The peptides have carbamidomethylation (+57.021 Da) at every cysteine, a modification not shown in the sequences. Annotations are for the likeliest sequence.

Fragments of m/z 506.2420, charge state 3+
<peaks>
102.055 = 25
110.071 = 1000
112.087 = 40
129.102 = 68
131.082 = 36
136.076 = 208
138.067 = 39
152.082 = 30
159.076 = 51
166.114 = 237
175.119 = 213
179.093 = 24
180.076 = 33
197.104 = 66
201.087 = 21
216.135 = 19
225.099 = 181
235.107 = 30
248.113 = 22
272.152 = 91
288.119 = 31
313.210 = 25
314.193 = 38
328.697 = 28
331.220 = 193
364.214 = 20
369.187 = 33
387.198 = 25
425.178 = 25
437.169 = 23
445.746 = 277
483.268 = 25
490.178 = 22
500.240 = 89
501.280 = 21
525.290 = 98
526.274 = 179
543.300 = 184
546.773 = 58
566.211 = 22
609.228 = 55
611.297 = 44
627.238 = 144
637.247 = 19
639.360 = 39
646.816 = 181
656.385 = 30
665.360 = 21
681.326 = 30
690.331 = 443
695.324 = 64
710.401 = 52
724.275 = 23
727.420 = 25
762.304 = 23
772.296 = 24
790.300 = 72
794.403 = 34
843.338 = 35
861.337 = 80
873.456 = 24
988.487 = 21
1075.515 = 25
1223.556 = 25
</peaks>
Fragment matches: 102.055 is E immonium, 110.071 is H immonium, 112.087 is R-NH3 immonium, 131.082 is internal SA-CO, 136.076 is Y immonium, 159.076 is internal SA, 166.114 is y2++, 175.119 is y1+, 197.104 is a2+, 201.087 is internal AE, 225.099 is b2+, 235.107 is internal YA, 272.152 is y4++, 288.119 is internal SAE, 313.210 is y2-H2O+, 314.193 is y2-NH3+, 328.697 is y5++, 331.220 is y2+, 364.214 is y6++, 369.187 is internal PDR, 425.178 is b4+, 437.169 is internal SDYA, 445.746 is y7++, 500.240 is precursor-H2O+++, 525.290 is y4-H2O+, 526.274 is y4-NH3+, 543.300 is y4+, 546.773 is y9++, 609.228 is b6-H2O+, 611.297 is y10++, 627.238 is b6+, 639.360 is y5-NH3+, 646.816 is y11++, 656.385 is y5+, 681.326 is y12-H2O++, 690.331 is y12++, 710.401 is y6-NH3+, 727.420 is y6+, 762.304 is a7+, 772.296 is b7-H2O+, 790.300 is b7+, 861.337 is b8+, 873.456 is y7-NH3+, 988.487 is y8-NH3+, 1075.515 is y9-NH3+
Assignment: HSAESDYAIPDRR - very high
Elemental formula: C63H97N21O23
Monoisotopic mass: 1515.7066 Da
Error: -1.6 ppm
Explained intensity: 89%
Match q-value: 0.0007
Order not shown by the fragments: S5-D6, P10-D11

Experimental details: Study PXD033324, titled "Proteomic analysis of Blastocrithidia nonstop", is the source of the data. Proteomic analysis of the trypanosomatid Blastocrithidia nonstop (strain p57), which uses an unusual genetic code, was carried out to confirm that in-frame stop codons are translated. there are no comparison groups. Conditions of this sample: organism: Blastocrithidia nonstop; strain: p57; material: cells; extract: tryptic peptides (FASP). The digest was prepared with trypsin. Instrument: LTQ Orbitrap Elite; fragmentation: HCD.